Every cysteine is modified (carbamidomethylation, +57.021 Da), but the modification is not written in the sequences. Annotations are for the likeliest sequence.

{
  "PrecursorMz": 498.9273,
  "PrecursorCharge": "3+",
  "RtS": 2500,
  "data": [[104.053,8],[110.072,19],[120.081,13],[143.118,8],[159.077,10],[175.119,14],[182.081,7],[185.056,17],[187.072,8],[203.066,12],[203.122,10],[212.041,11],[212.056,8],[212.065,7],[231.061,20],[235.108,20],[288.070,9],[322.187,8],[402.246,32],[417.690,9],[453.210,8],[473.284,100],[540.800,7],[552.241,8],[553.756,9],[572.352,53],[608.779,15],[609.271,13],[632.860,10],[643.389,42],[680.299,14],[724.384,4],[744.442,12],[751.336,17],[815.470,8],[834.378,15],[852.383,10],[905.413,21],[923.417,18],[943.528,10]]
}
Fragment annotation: 175.12 (y1 +R) | 402.25 (y3 +NL) | 473.28 (y4 +A) | 572.35 (y5 +V) | 643.39 (y6 +A) | 744.44 (y7 +T) | 815.47 (y8 +A) | 943.53 (y9 +Q) | 540.80 (y10++ +H) | 632.86 (y12++ +AL) | 231.06 (b2 +DD) | 552.24 (b5 +ALH) | 680.30 (b6 +Q) | 751.34 (b7 +A) | 852.38 (b8 +T) | 923.42 (b9 +A) | 834.38 (b8-H2O) | 417.69 (b8-H2O++) | 905.41 (b9-H2O) | 453.21 (b9-H2O++) | 203.07 (a2) | 159.08 (internal DA-CO) | 187.07 (internal DA) | 322.19 (internal ALH) | 110.07 (imm(H))
Candidate sequences:
1. DDALHQATAVANLR 99%
Modified residues: none
Molecular formula: C62H103N21O22
Calculated monoisotopic mass: 1493.7587 Da
From protein: Zinc finger and BTB domain-containing protein 46 (ZBTB46, Q86UZ6)
Position in protein: 358-371
Species: Homo sapiens
Residues the ladder does not order: A3-L4, N12-L13

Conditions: The sample analysed here came from Homo sapiens. Recorded for this sample: strain: U2OS; material: cells; method: Q Exactive HF; fraction: F3. Proteolysis: trypsin. Ions fragmented via HCD.